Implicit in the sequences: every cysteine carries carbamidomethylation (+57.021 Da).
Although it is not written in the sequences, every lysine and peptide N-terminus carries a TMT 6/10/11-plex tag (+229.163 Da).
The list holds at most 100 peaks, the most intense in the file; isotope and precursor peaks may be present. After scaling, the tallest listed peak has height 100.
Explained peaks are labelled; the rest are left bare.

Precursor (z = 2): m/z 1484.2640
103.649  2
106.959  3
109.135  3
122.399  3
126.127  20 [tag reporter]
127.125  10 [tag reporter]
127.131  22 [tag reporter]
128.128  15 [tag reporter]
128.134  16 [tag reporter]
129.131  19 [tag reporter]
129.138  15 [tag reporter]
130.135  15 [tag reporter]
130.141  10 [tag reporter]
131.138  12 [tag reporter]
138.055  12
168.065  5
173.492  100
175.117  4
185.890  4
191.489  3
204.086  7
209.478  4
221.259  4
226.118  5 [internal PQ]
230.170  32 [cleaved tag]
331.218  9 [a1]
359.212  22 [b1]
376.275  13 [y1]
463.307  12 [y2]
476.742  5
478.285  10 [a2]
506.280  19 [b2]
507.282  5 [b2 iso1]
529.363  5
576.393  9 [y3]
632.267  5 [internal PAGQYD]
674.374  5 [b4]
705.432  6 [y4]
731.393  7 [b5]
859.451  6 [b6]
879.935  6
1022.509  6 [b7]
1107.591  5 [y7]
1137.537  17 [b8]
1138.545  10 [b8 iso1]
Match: EFPAGQYDPQTGAGLVCIEELSK
Conf.: 0.99
Lower-ranked matches: n/a
PTMs: only the fixed ones
Molecular formula: C126[13C]8H209N29[15N]2O42S
Precursor error: +1.1 ppm
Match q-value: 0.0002
Precursor neutral mass: 2966.513 Da
Order not fixed by the main ion series: P3-A4, P9-V16, C17-E19

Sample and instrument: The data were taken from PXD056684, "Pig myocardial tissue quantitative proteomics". The biological source of the sample is Sus scrofa domesticus. The sample: strain: Large White; material: myocardial tissue. Proteolysis: trypsin. Fragmentation by HCD; spectra measured on Orbitrap Fusion.